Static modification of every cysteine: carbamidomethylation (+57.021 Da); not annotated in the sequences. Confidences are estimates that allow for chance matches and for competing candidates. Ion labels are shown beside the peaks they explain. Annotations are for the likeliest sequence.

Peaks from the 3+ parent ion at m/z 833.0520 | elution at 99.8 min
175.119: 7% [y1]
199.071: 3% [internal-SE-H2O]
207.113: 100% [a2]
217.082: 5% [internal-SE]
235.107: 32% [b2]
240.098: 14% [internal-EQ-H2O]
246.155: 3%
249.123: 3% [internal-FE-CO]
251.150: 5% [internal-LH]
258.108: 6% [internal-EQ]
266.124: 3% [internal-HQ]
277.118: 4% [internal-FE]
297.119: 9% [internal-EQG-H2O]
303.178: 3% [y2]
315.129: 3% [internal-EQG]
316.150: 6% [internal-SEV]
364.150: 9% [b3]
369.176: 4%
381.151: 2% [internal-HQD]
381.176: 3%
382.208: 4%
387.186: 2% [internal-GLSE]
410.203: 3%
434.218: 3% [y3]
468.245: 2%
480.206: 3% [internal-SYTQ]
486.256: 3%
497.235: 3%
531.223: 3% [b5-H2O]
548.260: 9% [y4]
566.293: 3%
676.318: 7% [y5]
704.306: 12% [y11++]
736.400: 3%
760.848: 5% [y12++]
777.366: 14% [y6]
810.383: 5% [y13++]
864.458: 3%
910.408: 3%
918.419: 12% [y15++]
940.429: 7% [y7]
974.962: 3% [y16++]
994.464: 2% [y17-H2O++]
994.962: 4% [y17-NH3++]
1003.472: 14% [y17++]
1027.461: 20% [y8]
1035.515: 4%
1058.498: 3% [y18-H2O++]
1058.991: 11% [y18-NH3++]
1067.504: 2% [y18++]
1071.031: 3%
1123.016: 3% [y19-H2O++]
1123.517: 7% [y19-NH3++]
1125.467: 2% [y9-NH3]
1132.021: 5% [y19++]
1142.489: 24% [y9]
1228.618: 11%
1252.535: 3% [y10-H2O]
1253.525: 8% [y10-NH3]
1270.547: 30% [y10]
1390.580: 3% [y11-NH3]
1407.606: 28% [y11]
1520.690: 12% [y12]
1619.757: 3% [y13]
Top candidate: SFEQGLSEVLHQDSYTQNMQR
Confidence: secure, 99%
Modified residues: none
Chemical formula: C105H161N31O38S
Calculated mass: 2496.1340 Da
Precursor mass error: +0.1 ppm
Intensity explained: 90%
Bonds covered: 18 of 20
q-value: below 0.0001
Organism: Dicentrarchus labrax
Measured neutral mass: 2496.134 Da
Residues the ladder does not order: S1-F2, S7-E8

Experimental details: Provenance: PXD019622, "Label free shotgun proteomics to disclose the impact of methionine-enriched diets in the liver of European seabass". Biological source: Dicentrarchus labrax. Sample conditions: material: liver; time: 85 days of feeding. Protease used: trypsin. Instrument | Q Exactive.